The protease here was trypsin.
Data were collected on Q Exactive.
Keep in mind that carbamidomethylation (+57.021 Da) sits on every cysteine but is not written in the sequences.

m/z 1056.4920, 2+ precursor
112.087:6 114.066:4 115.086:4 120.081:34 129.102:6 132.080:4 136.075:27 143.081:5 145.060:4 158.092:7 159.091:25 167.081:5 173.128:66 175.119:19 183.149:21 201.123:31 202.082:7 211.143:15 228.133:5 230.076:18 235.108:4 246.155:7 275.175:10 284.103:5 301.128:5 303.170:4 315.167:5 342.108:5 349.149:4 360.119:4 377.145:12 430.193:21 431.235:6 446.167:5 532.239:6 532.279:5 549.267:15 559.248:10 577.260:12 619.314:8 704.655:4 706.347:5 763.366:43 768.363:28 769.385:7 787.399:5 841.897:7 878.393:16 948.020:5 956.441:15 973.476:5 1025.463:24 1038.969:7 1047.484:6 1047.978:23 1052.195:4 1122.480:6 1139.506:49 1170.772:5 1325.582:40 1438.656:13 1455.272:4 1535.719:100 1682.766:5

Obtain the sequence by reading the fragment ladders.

A neutral mass of 2110.969 Da follows from the precursor at m/z 1056.4920 with charge 2+.

The y series goes from the C-terminus, and its starting value is water plus a proton (19.018):
y1 175.119: +156.101 = R
y2 246.155: +71.036 = A
y4 431.235: +185.080 = tentatively A + N, or G + Q, order unknown
y5 532.279: +101.044 = T
y6 619.314: +87.035 = S
y7 706.347: +87.033 = S
y8 763.366: +57.019 = G
y9 878.393: +115.027 = D
y10 1025.463: +147.070 = F
y11 1139.506: +114.043 = N
y12 1325.582: +186.076 = W
y13 1438.656: +113.074 = L/I
y14 1535.719: +97.063 = P
Step from the final y ion to the whole peptide (MH+): 576.26 = a stretch of undetermined residues

b series | from N-terminus | start H+ (1.007):
b2 201.123: +200.116 = tentatively L/I + S, or T + V, order unknown
b3 315.167: +114.044 = N
b4 430.193: +115.026 = D
b5 577.260: +147.067 = F
b7 787.399: +210.139 = tentatively L/I + P, order unknown
b8 973.476: +186.077 = W

What the steps support is {200.116}NDFPLWNFDGSST{185.080}AR; they leave the rest open. Mass does not tell L from I, so L stands for either.

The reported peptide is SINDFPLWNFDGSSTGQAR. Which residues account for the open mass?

SI weighs 200.116, for the gap of 200.116.
GQ weighs 185.080, for the gap of 185.080.
Calculated mass 2110.971 Da; observed 2110.969 Da.

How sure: firm, 99%
Interpreted peaks: immonium R-NH3 = 112.087 | immonium F = 120.081 | int. GS = 145.060 | y1-NH3 = 158.092 | immonium W = 159.091 | a2 = 173.128 | y1 = 175.119 | int. PL-CO = 183.149 | b2 = 201.123 | int. ND-CO = 202.082 | int. PL = 211.143 | int. IN = 228.133 | int. ND = 230.076 | y2 = 246.155 | int. WN = 301.128 | b3 = 315.167 | int. NDF = 377.145 | b4 = 430.193 | y4 = 431.235 | y5 = 532.279 | a5 = 549.267 | b5-H2O = 559.248 | b5 = 577.260 | y6 = 619.314 | y7 = 706.347 | y8 = 763.366 | y14++ = 768.363 | b7-H2O = 769.385 | b7 = 787.399 | y15++ = 841.897 | y9 = 878.393 | y17++ = 956.441 | b8 = 973.476 | y10 = 1025.463 | precursor-H2O++ = 1047.484 | precursor-NH3++ = 1047.978 | y11-NH3 = 1122.480 | y11 = 1139.506 | y12 = 1325.582 | y13 = 1438.656 | y14 = 1535.719